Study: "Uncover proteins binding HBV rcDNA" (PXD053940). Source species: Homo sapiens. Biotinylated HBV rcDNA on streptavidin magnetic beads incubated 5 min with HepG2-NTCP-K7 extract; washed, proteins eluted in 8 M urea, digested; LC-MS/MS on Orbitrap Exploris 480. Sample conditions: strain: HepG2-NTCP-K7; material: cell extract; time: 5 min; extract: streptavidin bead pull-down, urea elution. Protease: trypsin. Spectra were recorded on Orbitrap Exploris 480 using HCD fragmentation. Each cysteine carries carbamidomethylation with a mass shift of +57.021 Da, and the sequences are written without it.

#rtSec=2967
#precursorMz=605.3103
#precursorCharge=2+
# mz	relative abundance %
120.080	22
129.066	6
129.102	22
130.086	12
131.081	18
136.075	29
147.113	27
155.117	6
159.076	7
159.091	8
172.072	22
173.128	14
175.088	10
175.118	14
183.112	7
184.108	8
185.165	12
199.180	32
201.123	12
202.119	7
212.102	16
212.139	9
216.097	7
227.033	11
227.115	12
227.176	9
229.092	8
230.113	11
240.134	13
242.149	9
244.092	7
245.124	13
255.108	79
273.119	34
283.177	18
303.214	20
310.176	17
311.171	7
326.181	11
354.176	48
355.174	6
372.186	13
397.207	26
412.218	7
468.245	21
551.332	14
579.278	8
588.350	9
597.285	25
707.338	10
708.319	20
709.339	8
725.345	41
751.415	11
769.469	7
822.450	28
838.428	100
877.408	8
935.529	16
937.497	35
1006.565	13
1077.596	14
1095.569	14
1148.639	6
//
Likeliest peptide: [Carbamyl]-AGTVLQEASYK
Conf.: 90%
Competing matches: -
PTMs: carbamylation on the N-terminus
Chemical formula: C52H84N14O19
Calculated mass: 1208.6037 Da
Intensity explained: 61%
Protein: Coronin-2A (CORO2A, Q92828)
Taxon: Homo sapiens
Measured neutral mass: 1208.606 Da
Residues the ladder does not order: none
Annotation: 147.113 is y1, 310.176 is y2, 397.207 is y3, 468.245 is y4, 597.285 is y5, 725.345 is y6, 838.428 is y7, 937.497 is y8, 1095.569 is y10, 172.072 is b2, 273.119 is b3, 372.186 is b4, 129.102 is y1-18, 130.086 is y1-17, 579.278 is y5-18, 707.338 is y6-18, 708.319 is y6-17, 255.108 is b3-18, 354.176 is b4-18, 245.124 is a3, 131.081 is internal GT-28, 159.076 is internal GT, 173.128 is internal TV-28, 183.112 is internal TV-18, 201.123 is internal TV, 242.149 is internal LQ, 136.075 is imm. Y